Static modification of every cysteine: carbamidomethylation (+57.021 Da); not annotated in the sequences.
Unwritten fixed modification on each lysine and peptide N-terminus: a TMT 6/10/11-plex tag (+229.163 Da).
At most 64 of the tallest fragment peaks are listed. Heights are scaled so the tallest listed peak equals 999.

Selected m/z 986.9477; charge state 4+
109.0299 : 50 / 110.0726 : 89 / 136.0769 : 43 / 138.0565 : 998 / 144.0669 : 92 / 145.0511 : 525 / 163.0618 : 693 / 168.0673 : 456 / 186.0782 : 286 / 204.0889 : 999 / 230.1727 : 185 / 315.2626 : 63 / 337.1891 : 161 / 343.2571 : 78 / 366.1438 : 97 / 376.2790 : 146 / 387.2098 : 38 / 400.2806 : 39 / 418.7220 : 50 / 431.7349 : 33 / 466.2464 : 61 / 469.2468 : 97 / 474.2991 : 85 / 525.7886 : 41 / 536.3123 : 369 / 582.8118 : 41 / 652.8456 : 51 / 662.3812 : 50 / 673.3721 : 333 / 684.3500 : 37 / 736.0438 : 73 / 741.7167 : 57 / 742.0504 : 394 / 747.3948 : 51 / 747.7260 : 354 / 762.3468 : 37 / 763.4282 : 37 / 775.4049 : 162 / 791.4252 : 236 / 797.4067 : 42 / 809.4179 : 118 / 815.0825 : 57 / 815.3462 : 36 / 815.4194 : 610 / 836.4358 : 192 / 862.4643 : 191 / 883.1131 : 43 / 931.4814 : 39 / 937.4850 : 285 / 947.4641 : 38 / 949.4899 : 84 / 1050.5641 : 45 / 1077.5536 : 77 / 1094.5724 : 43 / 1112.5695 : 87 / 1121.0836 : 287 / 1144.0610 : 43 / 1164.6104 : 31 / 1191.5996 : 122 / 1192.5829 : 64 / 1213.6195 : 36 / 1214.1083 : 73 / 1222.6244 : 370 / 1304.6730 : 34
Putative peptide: LMSTEASQNITYHCK carrying about 1703 Da of N-glycan of unsettled composition, taking the precursor as the M+1 isotope peak (90%)
Precursor neutral mass: 3943.762 Da
Peak annotations:
109.0299 : 50 <none> / 110.0726 : 89 <Imm-H> / 136.0769 : 43 <Imm-Y> / 138.0565 : 998 <ox HexNAc fragment> / 144.0669 : 92 <ox HexNAc fragment> / 145.0511 : 525 <none> / 163.0618 : 693 <none> / 168.0673 : 456 <ox HexNAc-2H2O> / 186.0782 : 286 <ox HexNAc-H2O> / 204.0889 : 999 <ox HexNAc> / 230.1727 : 185 <tag ion> / 315.2626 : 63 <a1+> / 337.1891 : 161 <y3++> / 343.2571 : 78 <b1+> / 366.1438 : 97 <ox HexHexNAc> / 376.2790 : 146 <y1+> / 387.2098 : 38 <none> / 400.2806 : 39 <none> / 418.7220 : 50 <y4++> / 431.7349 : 33 <none> / 466.2464 : 61 <none> / 469.2468 : 97 <y5++> / 474.2991 : 85 <b2+> / 525.7886 : 41 <y6++> / 536.3123 : 369 <y2+> / 582.8118 : 41 <y7++> / 652.8456 : 51 <none> / 662.3812 : 50 <b4+> / 673.3721 : 333 <y3+> / 684.3500 : 37 <none> / 736.0438 : 73 <none> / 741.7167 : 57 <none> / 742.0504 : 394 <none> / 747.3948 : 51 <none> / 747.7260 : 354 <Y0+++> / 762.3468 : 37 <none> / 763.4282 : 37 <a5+> / 775.4049 : 162 <none> / 791.4252 : 236 <b5+> / 797.4067 : 42 <none> / 809.4179 : 118 <none> / 815.0825 : 57 <none> / 815.3462 : 36 <none> / 815.4194 : 610 <Y1+++> / 836.4358 : 192 <y4+> / 862.4643 : 191 <b6+> / 883.1131 : 43 <Y2+++> / 931.4814 : 39 <b7-H2O+> / 937.4850 : 285 <y5+> / 947.4641 : 38 <none> / 949.4899 : 84 <b7+> / 1050.5641 : 45 <y6+> / 1077.5536 : 77 <b8+> / 1094.5724 : 43 <none> / 1112.5695 : 87 <none> / 1121.0836 : 287 <Y0++> / 1144.0610 : 43 <none> / 1164.6104 : 31 <y7+> / 1191.5996 : 122 <b9+> / 1192.5829 : 64 <none> / 1213.6195 : 36 <none> / 1214.1083 : 73 <none> / 1222.6244 : 370 <Y1++> / 1304.6730 : 34 <b10+>

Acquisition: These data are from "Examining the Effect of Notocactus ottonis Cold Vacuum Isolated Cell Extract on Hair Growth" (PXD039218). Conditions of this sample: organism: Mus musculus; material: skin; treatment: vehicle (propylene glycol, ethanol, water); time: 1 week; fraction: 4. Protein cleavage by trypsin. The mass spectrometer used was Q Exactive, with HCD as the fragmentation method.